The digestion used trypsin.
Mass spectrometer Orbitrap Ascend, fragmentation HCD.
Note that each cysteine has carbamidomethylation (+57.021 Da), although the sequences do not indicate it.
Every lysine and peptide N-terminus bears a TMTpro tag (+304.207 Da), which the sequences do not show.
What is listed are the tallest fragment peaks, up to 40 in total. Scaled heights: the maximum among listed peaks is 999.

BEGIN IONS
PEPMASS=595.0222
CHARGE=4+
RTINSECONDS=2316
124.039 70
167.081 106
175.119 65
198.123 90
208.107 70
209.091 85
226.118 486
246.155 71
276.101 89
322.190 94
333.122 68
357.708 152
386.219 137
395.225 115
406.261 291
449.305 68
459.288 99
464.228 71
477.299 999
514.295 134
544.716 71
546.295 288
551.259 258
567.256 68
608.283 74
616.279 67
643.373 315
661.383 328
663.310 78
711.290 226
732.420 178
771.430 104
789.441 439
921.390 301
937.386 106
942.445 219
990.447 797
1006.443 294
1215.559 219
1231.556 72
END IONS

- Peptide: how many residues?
  19 amino acid residues.

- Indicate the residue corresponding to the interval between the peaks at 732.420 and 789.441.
  A gap of 57.021 fits glycine (G), residue mass 57.021.

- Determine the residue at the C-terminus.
  R, arginine.

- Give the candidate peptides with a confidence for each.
  1) TAPSAGM(+15.99)QPQPS(+79.97)LCSSAMR (99%)

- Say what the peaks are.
  - y1, 175.119
- y4, 464.228
- y5, 551.259
- y6, 711.290
- y9^2, 544.716
- b1, 406.261
- b2, 477.299
- b4, 661.383
- b5, 732.420
- b6, 789.441
- y9-98, 990.447
- y11-98, 1215.559
- y11-98^2, 608.283
- b2-18, 459.288
- b4-18, 643.373
- b6-18, 771.430
- a2, 449.305
- internal QP-28, 198.123
- internal QP, 226.118
- internal M(+15.99)Q, 276.101
- internal GM(+15.99)Q, 333.122